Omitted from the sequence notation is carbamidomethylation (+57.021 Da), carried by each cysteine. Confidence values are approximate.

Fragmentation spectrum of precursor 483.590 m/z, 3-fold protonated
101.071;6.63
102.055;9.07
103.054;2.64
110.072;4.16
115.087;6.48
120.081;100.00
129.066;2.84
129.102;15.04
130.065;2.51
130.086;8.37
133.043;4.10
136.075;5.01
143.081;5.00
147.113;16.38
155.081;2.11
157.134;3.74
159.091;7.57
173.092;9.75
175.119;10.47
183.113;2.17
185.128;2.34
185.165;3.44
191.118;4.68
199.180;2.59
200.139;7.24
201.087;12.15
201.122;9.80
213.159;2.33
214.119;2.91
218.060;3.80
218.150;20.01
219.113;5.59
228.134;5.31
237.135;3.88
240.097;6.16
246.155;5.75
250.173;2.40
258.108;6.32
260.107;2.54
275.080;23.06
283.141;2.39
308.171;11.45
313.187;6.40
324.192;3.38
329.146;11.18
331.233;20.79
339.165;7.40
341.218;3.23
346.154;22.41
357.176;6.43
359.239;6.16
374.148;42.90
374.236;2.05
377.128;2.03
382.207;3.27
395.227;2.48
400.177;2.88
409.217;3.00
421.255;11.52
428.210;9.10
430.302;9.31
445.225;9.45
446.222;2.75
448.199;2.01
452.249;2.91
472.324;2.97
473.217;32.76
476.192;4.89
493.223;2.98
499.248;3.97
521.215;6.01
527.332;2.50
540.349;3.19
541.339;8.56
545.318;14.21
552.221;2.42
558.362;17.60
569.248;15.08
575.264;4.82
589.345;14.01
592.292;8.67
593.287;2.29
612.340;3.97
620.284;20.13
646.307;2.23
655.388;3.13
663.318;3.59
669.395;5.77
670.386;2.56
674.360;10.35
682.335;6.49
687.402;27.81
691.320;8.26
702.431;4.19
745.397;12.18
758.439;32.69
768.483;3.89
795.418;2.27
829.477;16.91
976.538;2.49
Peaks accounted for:
147.113 y1 +K
218.150 y2 +A
331.233 y3 +L
430.302 y4 +V
558.362 y5 +Q
687.402 y6 +E
758.439 y7 +A
829.477 y8 +A
976.538 y9 +F
218.060 b2 +CG
275.080 b3 +G
374.148 b4 +V
473.217 b5 +V
620.284 b6 +F
691.320 b7 +A
129.102 y1-H2O
130.086 y1-NH3
200.139 y2-H2O
201.122 y2-NH3
541.339 y5-NH3
669.395 y6-H2O
133.043 a1
346.154 a4
445.225 a5
592.292 a6
115.087 int AA-CO
143.081 int AA
157.134 int LA-CO
173.092 int AE-CO
185.128 int LA
185.165 int VL-CO
191.118 int FA-CO
201.087 int AE
213.159 int VL
214.119 int GGV
219.113 int FA
228.134 int QV
240.097 int EQ-H2O
258.108 int EQ
313.187 int GGVV
329.146 int AEQ
339.165 int EQV-H2O
341.218 int QVL
357.176 int EQV
428.210 int AEQV
101.071 immonium Q
102.055 immonium E
120.081 immonium F
Candidate: CGGVVFAAEQVLAK
How sure: 0.99
Chemical formula: C64H105N17O19S | Explained intensity: 72% | Neutral mass: 1447.748 Da | Order not fixed by the main ion series: C1-G2
Probably co-isolated: VHAIPAIAEWIAR, charge 3, m/z 482.94; its peaks: y1 175.119, b2 237.135, y2 246.155, b3 308.171, y3 359.239, b4 421.255, y4 545.318, b6 589.345, y5 674.360, b7 702.431, y6 745.397

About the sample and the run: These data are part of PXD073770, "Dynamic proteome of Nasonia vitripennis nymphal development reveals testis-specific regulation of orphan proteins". The sample originates from Nasonia vitripennis. Protease: trypsin. What were the spectra measured on? Q Exactive HF.